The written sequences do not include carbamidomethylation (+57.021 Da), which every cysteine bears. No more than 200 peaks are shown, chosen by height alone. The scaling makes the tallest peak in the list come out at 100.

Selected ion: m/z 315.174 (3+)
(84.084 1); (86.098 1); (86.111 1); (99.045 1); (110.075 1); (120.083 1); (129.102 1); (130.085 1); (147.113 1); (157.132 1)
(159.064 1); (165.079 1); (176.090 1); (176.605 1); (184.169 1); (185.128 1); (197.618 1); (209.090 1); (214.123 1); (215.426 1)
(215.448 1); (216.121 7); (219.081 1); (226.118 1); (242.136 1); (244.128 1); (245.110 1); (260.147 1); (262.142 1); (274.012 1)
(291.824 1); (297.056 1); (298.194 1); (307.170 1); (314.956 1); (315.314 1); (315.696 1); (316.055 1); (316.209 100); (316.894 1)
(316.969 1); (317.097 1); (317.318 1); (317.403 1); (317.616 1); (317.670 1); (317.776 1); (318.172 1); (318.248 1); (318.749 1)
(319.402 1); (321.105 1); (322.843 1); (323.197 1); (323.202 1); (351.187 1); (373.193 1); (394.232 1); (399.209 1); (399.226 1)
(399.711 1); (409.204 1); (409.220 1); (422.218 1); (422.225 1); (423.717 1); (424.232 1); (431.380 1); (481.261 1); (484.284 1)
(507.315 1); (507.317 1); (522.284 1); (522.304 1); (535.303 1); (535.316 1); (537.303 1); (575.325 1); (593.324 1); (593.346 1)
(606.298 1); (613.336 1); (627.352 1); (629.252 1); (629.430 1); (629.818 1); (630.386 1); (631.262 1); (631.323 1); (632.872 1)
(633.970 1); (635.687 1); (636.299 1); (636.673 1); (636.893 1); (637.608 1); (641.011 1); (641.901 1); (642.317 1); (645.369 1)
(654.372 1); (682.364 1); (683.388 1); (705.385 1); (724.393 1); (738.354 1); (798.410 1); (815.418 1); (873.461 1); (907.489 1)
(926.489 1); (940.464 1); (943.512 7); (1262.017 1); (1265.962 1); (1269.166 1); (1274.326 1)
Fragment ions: 84.084: imm K-NH3, 86.098: imm L/I, 120.083: imm F, 129.102: y1-H2O, 130.085: y1-NH3, 147.113: y1, 214.123: b2, 244.128: y2-H2O, 245.110: y2-NH3, 262.142: y2, 323.197: a3, 351.187: b3, 394.232: a4, 399.209: b7++, 399.711: b7++ 13C, 409.204: y3, 422.225: b4, 507.315: a5, 522.284: y4, 535.316: b5, 575.325: y5-H2O, 593.324: y5, 682.364: b6, 943.512: parent
Best match: RGHALFDK
Confidence: 99%
PTMs: none; Chemical formula: C42H66N14O11; Calculated monoisotopic mass: 942.5035 Da; Backbone bonds with an ion: 6 of 7; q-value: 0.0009; Observed mass: 942.500 Da

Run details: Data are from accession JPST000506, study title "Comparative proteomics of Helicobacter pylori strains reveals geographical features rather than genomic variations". Experimental condition: organism: Helicobacter pylori. The peptides result from digestion with trypsin.